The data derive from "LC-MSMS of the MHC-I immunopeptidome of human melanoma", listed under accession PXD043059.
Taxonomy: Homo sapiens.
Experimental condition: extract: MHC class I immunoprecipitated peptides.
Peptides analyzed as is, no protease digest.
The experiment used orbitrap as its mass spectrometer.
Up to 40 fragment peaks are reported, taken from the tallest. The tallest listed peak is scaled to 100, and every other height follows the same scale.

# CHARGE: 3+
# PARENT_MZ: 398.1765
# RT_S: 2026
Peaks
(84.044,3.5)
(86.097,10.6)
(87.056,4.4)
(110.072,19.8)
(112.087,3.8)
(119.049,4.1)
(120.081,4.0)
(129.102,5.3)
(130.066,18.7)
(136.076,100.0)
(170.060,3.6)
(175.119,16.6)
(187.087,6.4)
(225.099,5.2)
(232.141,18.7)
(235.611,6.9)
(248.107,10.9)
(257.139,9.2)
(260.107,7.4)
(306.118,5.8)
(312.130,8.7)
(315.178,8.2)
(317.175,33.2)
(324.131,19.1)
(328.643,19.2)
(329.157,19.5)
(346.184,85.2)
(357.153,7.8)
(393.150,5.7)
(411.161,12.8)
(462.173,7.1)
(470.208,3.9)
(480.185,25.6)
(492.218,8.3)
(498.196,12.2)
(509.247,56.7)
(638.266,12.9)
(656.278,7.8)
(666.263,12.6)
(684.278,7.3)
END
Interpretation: DAHSSWYNGR
Match confidence: 99%
Mods: none
Formula: C51H69N17O17
Intensity explained: 71%
Backbone bonds with an ion: 7 of 9
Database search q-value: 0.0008
Protein: RNA-binding motif protein, X-linked 2 (RBMX2, Q9Y388)
Position in protein: 274-283
Observed mass: 1191.508 Da
Fragment matches: 87.056 N immonium; 110.072 H immonium; 112.087 R-NH3 immonium; 136.076 Y immonium; 175.119 y1; 225.099 int HS; 232.141 y2; 306.118 b3-H2O; 312.130 int HSS; 324.131 b3; 329.157 y3-NH3; 346.184 y3; 393.150 b4-H2O; 411.161 b4; 480.185 b5-H2O; 492.218 y4-NH3; 498.196 b5; 509.247 y4; 656.278 a6; 666.263 b6-H2O; 684.278 b6